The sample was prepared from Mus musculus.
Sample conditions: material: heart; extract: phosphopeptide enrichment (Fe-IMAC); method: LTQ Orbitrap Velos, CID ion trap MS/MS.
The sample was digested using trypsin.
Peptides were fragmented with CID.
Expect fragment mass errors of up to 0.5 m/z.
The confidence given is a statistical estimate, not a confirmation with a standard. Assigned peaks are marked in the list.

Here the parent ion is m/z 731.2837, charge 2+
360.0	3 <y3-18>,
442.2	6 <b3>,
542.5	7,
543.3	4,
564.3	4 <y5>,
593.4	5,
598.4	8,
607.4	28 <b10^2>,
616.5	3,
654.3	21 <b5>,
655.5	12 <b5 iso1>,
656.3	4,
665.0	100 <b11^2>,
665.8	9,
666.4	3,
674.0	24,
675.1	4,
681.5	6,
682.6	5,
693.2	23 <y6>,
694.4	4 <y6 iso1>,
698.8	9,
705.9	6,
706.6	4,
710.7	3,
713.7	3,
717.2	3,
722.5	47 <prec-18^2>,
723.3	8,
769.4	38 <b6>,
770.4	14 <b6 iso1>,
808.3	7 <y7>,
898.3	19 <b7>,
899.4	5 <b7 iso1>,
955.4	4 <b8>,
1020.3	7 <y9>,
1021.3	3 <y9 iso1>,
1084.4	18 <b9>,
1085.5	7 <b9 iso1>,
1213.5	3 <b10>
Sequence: [Formyl]-KREPDDEGEEDD
Reliability: 0.85
Other possibilities: -
Mods: formylation on the N-terminus
Share of listed intensity explained: 76%
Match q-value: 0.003
Source protein: Acidic leucine-rich nuclear phosphoprotein 32 family member A (Anp32a, O35381)
Position in protein: 236-247
Taxon: Mus musculus
Precursor neutral mass: 1460.553 Da